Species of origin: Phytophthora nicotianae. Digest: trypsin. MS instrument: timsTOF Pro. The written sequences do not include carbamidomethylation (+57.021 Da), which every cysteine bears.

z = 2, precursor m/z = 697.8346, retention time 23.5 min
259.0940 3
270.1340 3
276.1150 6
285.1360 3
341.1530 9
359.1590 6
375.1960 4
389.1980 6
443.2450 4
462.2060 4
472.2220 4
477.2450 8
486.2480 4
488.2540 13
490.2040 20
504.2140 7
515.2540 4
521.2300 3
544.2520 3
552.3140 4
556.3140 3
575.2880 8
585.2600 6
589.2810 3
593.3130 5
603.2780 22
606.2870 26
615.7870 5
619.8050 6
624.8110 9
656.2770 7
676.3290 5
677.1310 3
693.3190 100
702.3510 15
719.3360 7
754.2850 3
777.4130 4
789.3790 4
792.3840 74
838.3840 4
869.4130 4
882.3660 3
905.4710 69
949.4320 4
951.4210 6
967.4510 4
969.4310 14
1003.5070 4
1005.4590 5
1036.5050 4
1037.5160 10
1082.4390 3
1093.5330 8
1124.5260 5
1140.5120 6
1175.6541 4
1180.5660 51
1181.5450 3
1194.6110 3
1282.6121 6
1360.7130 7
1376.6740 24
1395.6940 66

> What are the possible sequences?
DVSGMLVSESSQR (confidence 99%)

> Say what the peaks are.
693.3190 y(6) | 792.3840 y(7) | 905.4710 y(8) | 1180.5660 y(11) | 606.2870 y(5) | 603.2780 b(6) | 490.2040 b(5) | 702.3510 b(7) | 1093.5330 y(10) | 477.2450 y(4) | 575.2880 a(6) | 359.1590 b(4) | 1005.4590 b(10) | 462.2060 a(5) | 789.3790 b(8) | 1036.5050 y(9)

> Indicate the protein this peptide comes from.
HECT domain-containing protein (L916_21469, W2HRA2), residues 703 to 715 (not unique: other genes encoding it, 5).

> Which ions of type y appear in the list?
y4, y5, y6, y7, y8, y9, y10 and y11.

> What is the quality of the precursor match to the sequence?
The error is +2.8 ppm relative to the theoretical m/z of 697.8326.

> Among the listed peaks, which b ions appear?
b4, b5, b6, b7, b8 and b10.